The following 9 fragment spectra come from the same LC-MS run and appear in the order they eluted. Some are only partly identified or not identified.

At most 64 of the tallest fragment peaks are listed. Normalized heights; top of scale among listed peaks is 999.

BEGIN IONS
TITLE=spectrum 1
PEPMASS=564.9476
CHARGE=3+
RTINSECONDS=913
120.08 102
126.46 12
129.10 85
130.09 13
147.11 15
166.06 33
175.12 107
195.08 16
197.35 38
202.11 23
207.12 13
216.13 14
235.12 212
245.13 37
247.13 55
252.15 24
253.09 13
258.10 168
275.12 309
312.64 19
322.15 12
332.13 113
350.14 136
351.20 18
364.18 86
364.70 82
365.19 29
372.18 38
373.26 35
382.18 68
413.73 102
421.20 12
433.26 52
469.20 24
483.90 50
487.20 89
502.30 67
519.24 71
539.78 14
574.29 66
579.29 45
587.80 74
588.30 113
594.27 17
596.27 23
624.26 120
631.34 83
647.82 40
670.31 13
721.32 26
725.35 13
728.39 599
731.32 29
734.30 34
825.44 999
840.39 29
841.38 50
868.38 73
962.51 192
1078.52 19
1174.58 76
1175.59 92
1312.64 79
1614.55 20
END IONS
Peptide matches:
  FPHHPDHPPEEVVR, probability 99%
Theoretical neutral mass: 1691.8168 Da; Precursor error: +2.4 ppm; Bond coverage: 10 of 13; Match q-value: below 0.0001
Peaks accounted for: y1 (175.12), y3 (373.26), y4 (502.30), y5 (631.34), y6 (728.39), y6^2+ (364.70), y7 (825.44), y8 (962.51), y10 (1174.58), y10^2+ (587.80), b2 (245.13), b3 (382.18), b4 (519.24), b6 (731.32), b7 (868.38), b10^2+ (596.27), y10-NH3^2+ (579.29), y11-NH3^2+ (647.82), b3-H2O (364.18), a7 (840.39), internal-PH-CO (207.12), internal-PH (235.12), internal-HH-CO (247.13), internal-DH (253.09), internal-HH (275.12), internal-HPD (350.14), internal-PHH (372.18), internal-HHPD (487.20), internal-PHHPDH (721.32), immonium F (120.08), y10 isotope (1175.59)

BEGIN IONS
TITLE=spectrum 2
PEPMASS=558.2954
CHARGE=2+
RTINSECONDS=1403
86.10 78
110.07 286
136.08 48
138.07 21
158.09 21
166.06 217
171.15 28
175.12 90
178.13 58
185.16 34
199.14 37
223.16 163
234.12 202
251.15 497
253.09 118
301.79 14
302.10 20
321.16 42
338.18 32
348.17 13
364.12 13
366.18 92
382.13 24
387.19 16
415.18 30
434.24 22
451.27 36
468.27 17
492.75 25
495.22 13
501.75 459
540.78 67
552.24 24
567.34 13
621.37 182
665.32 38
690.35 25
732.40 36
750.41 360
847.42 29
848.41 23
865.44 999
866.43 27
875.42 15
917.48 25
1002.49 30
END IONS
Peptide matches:
  LHDEGLIYR, probability 99%
Theoretical neutral mass: 1114.5771 Da; Precursor error: -0.8 ppm; Bond coverage: 8 of 8; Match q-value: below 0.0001
Peaks accounted for: y1 (175.12), y2 (338.18), y3 (451.27), y5 (621.37), y6 (750.41), y7 (865.44), y8 (1002.49), y8^2+ (501.75), b2 (251.15), b3 (366.18), b4 (495.22), b5 (552.24), b6 (665.32), y1-NH3 (158.09), y2-NH3 (321.16), y3-NH3 (434.24), y6-H2O (732.40), y7-NH3 (848.41), y8-H2O^2+ (492.75), b3-H2O (348.17), a2 (223.16), internal-HD (253.09), internal-DEG (302.10), internal-HDE-H2O (364.12), internal-HDE (382.13), internal-DEGL (415.18), immonium L/I (86.10), immonium H (110.07), immonium Y (136.08)

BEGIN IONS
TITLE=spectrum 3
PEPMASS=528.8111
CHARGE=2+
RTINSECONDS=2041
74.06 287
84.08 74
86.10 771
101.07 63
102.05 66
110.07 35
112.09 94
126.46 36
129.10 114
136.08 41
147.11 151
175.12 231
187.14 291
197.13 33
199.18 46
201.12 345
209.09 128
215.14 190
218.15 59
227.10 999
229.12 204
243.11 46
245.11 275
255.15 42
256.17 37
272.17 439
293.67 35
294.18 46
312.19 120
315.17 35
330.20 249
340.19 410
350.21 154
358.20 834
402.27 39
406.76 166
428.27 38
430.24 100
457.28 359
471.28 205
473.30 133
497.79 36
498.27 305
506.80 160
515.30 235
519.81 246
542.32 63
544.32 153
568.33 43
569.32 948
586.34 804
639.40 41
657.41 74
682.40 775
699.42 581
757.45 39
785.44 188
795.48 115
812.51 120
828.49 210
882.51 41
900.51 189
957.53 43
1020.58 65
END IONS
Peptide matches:
  (ac)-TTLIASRPR, probability 99%
Theoretical neutral mass: 1055.6087 Da; Precursor error: -1.0 ppm; Bond coverage: 8 of 8; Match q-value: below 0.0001
Peaks accounted for: y1 (175.12), y2 (272.17), y3 (428.27), y4 (515.30), y5 (586.34), y5^2+ (293.67), y6 (699.42), y6^2+ (350.21), y7 (812.51), y7^2+ (406.76), y8^2+ (457.28), b2 (245.11), b3 (358.20), b4 (471.28), b5 (542.32), b7 (785.44), b8 (882.51), y2-NH3 (255.15), y4-NH3 (498.27), y5-H2O (568.33), y5-NH3 (569.32), y6-NH3 (682.40), y7-NH3 (795.48), b2-H2O (227.10), b3-H2O (340.19), a3 (330.20), a7 (757.45), prec-H2O^2+ (519.81), internal-TL-CO (187.14), internal-TL-H2O (197.13), internal-TL (215.14), immonium T (74.06), immonium L/I (86.10), immonium R-NH3 (112.09)

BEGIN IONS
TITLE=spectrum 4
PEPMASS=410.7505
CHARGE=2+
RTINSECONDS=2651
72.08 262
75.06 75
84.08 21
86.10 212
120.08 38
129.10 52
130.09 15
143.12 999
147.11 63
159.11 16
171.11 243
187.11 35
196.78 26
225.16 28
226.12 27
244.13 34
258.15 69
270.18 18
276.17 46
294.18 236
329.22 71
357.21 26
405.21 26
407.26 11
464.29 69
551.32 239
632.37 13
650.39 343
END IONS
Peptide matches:
  GIVSGIFK, probability 99%
Theoretical neutral mass: 819.4854 Da; Precursor error: +1.2 ppm; Bond coverage: 6 of 7; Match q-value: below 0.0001
Peaks accounted for: y1 (147.11), y2 (294.18), y3 (407.26), y4 (464.29), y5 (551.32), y6 (650.39), b2 (171.11), b3 (270.18), b4 (357.21), y1-H2O (129.10), y1-NH3 (130.09), y2-H2O (276.17), y6-H2O (632.37), a2 (143.12), a4 (329.22), internal-VS-CO (159.11), internal-VS (187.11), internal-VSG-H2O (226.12), internal-VSG (244.13), internal-SGI (258.15), internal-SGIF (405.21), immonium V (72.08), immonium K-NH3 (84.08), immonium L/I (86.10), immonium F (120.08)

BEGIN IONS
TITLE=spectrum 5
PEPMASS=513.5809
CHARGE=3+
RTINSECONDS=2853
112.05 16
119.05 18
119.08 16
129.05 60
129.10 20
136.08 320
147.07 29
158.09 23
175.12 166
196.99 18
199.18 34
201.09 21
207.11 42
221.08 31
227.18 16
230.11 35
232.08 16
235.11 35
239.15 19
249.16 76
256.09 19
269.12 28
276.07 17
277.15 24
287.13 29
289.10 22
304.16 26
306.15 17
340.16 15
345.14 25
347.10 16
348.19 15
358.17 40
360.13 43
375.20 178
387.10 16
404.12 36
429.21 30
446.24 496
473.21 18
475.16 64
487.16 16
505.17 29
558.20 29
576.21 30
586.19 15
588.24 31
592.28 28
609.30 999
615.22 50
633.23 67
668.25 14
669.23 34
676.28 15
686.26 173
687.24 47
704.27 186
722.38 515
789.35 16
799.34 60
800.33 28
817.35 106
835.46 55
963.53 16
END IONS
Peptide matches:
  TQDC(cam)AGAILYAAER, probability 98%
Theoretical neutral mass: 1537.7195 Da; Precursor error: +0.9 ppm; Bond coverage: 12 of 13; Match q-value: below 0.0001
Peaks accounted for: y1 (175.12), y2 (304.16), y3 (375.20), y4 (446.24), y5 (609.30), y6 (722.38), y7 (835.46), y9 (963.53), b2 (230.11), b3 (345.14), b4 (505.17), b5 (576.21), b6 (633.23), b7 (704.27), b8 (817.35), y1-NH3 (158.09), y2-NH3 (287.13), y3-NH3 (358.17), y4-NH3 (429.21), y5-NH3 (592.28), b4-H2O (487.16), b5-H2O (558.20), b6-H2O (615.22), b7-H2O (686.26), b7-NH3 (687.24), b8-H2O (799.34), b8-NH3 (800.33), a7 (676.28), a8 (789.35), internal-IL-CO (199.18), internal-AE (201.09), internal-YA-CO (207.11), internal-IL (227.18), internal-C(cam)A (232.08), internal-YA (235.11), internal-LY-CO (249.16), internal-DC(cam) (276.07), internal-LY (277.15), internal-C(cam)AG (289.10), internal-YAA (306.15), internal-DC(cam)A (347.10), internal-LYA (348.19), internal-C(cam)AGA (360.13), internal-QDC(cam) (404.12), internal-QDC(cam)A (475.16), immonium Y (136.08)

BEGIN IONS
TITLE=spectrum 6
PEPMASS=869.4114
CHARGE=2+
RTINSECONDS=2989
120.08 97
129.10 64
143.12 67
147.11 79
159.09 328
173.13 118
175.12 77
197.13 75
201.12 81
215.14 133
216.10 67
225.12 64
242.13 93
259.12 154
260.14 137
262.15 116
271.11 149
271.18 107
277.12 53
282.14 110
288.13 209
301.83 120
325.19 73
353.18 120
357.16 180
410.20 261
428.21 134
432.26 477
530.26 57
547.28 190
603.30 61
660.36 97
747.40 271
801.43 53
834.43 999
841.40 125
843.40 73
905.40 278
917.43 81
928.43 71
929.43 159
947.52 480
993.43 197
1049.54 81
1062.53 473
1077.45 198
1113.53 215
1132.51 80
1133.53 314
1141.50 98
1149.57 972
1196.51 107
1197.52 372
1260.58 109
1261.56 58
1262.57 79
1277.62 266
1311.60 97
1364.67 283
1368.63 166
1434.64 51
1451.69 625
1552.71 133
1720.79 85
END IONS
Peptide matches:
  TVFEALC(cam)NAEEQQAK, probability 80%
  EIGAGIGFSPNAEEAM(ox)K picked at isotope +1, probability 10%
Peaks accounted for (best match): y1 (147.11), y5 (603.30), y8 (917.43), y9 (1077.45), y11 (1261.56), b2 (201.12), y1-H2O (129.10), b5-H2O (530.26), a2 (173.13), immonium F (120.08), y11 isotope (1262.57)

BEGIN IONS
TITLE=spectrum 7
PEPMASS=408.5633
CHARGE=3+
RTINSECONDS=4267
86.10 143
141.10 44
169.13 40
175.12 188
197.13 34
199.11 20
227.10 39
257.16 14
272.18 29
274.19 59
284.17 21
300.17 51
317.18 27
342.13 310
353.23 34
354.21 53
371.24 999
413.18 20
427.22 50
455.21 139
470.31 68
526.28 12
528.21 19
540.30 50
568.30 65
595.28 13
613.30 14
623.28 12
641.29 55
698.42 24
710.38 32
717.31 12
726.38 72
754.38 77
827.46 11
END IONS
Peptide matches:
  IWPEDLVPVR, probability 99%
Theoretical neutral mass: 1222.6710 Da; Precursor error: -2.4 ppm; Bond coverage: 8 of 9; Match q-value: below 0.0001
Peaks accounted for: y1 (175.12), y2 (274.19), y3 (371.24), y4 (470.31), y6 (698.42), y7 (827.46), b2 (300.17), b5 (641.29), b6 (754.38), y2-NH3 (257.16), y3-H2O (353.23), y3-NH3 (354.21), b5-H2O (623.28), a2 (272.18), a5 (613.30), a6 (726.38), internal-VP-CO (169.13), internal-VP (197.13), internal-PE-CO (199.11), internal-PE (227.10), internal-PED (342.13), internal-WPE (413.18), internal-PEDL (455.21), internal-WPED (528.21), immonium L/I (86.10)

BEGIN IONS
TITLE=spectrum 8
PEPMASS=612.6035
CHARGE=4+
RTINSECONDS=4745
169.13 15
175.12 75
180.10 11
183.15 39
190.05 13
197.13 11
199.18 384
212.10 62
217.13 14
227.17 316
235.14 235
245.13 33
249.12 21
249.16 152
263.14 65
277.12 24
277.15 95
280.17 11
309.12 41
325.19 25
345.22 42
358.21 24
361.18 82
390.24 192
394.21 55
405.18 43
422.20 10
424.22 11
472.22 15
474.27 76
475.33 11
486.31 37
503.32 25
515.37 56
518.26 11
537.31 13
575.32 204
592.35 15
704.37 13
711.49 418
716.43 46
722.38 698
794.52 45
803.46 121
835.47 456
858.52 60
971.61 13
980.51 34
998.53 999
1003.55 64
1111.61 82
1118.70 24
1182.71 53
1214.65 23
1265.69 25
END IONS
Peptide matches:
  YVFEQLKPFLPNIM(ox)PVVIKR, probability 90%
Theoretical neutral mass: 2446.3810 Da; Precursor error: +1.6 ppm; Bond coverage: 7 of 19; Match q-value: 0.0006
Peaks accounted for: y1 (175.12), y4 (515.37), y6 (711.49), y7 (858.52), y8 (971.61), y8^2+ (486.31), y10 (1182.71), b2 (263.14), b10 (1265.69), b2-H2O (245.13), a2 (235.14)
Likely also present: LLYLFTLGER, charge 2, m/z 612.85; its peaks: b2 (227.17), y3 (361.18), b3 (390.24), y4 (474.27), b4 (503.32), y5 (575.32), y6 (722.38), y7 (835.47), y8 (998.53)

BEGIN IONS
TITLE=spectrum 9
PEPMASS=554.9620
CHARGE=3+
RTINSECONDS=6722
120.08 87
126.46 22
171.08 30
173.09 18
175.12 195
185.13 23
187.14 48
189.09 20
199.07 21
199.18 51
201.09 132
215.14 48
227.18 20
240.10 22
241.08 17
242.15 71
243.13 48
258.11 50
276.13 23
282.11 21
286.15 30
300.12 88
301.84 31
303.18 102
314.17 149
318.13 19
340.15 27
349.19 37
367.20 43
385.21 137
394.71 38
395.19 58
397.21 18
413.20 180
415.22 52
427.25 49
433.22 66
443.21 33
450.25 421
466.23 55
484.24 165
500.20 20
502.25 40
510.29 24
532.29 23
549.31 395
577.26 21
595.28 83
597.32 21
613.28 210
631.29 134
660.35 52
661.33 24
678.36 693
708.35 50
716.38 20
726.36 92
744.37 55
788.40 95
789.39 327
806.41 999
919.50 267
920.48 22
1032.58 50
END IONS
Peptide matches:
  ESTIAEIIQEVFQR, probability 99%
Theoretical neutral mass: 1661.8625 Da; Precursor error: +1.0 ppm; Bond coverage: 10 of 13; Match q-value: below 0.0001
Peaks accounted for: y1 (175.12), y2 (303.18), y3 (450.25), y4 (549.31), y5 (678.36), y6 (806.41), y7 (919.50), y8 (1032.58), b3 (318.13), b5 (502.25), b6 (631.29), b7 (744.37), y2-NH3 (286.15), y3-NH3 (433.22), y4-NH3 (532.29), y5-H2O (660.35), y5-NH3 (661.33), y6-H2O (788.40), y6-NH3 (789.39), y6-H2O^2+ (394.71), y6-NH3^2+ (395.19), b2-H2O (199.07), b3-H2O (300.12), b4-H2O (413.20), b5-H2O (484.24), b6-H2O (613.28), b7-H2O (726.36), a2 (189.09), internal-AE-CO (173.09), internal-IA (185.13), internal-TI-CO (187.14), internal-II-CO (199.18), internal-AE (201.09), internal-TI (215.14), internal-II (227.18), internal-QE-H2O (240.10), internal-IQ (242.15), internal-EI (243.13), internal-QE (258.11), internal-FQ (276.13), internal-IAE (314.17), internal-TIAE (415.22), internal-IAEI (427.25), immonium F (120.08)

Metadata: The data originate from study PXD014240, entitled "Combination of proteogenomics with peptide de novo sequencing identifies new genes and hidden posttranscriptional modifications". Sample species: Sordaria macrospora. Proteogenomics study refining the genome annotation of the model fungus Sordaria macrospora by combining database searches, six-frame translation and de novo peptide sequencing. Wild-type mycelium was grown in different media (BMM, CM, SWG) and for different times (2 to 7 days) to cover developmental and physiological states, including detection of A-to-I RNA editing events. Recorded for this sample: strain: R19027 (wild type); genotype: wild type; genome: PRJNA391581; material: mycelium; time: 7 days; medium: BMM liquid medium; method: trypsin digestion, pH 8. Digestion enzyme: trypsin.